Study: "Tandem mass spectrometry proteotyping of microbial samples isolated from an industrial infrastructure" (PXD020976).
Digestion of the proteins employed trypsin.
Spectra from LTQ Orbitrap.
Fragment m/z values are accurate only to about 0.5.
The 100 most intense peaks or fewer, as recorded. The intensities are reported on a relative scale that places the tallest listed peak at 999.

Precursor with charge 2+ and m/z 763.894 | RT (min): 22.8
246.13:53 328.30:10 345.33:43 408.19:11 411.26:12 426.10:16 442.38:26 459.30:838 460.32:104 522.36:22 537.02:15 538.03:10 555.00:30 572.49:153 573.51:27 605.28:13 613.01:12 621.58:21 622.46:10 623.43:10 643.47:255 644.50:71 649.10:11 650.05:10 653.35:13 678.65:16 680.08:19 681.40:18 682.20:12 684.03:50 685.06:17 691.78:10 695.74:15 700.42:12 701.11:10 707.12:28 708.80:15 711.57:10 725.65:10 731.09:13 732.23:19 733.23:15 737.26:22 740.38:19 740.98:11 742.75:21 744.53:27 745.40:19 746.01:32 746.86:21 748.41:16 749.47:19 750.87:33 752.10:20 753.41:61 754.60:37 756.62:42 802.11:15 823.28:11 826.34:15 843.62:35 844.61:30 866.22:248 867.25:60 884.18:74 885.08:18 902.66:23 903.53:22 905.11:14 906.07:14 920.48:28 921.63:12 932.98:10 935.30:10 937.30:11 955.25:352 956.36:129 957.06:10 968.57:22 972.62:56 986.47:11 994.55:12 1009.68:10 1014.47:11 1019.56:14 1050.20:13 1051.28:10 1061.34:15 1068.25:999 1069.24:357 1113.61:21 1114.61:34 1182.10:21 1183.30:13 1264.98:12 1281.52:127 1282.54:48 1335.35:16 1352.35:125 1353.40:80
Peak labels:
mz,ion
246.13,y2 +AR
345.33,y3 +V
459.30,y4 +N
572.49,y5 +I
643.47,y6 +A
756.62,y7 +L
843.62,y8 +S
972.62,y9 +E
955.25,b9
1068.25,b10 +I
1281.52,b12 +NV
442.38,y4-17
753.41,b7-18
866.22,b8-18
460.32,y4 iso1
573.51,y5 iso1
644.50,y6 iso1
754.60,b7-18 iso1
956.36,b9 iso1
1069.24,b10 iso1
1282.54,b12 iso1
Match: [-17.0265]-QNLSEESLAINVAR
Conf.: 99%
Formula: C64H107N19O24
Theoretical neutral mass: 1525.7736 Da
Explained intensity: 72%
Bond coverage: 8 of 13
Residues whose order the peaks leave open: Q1-E5, A13-R14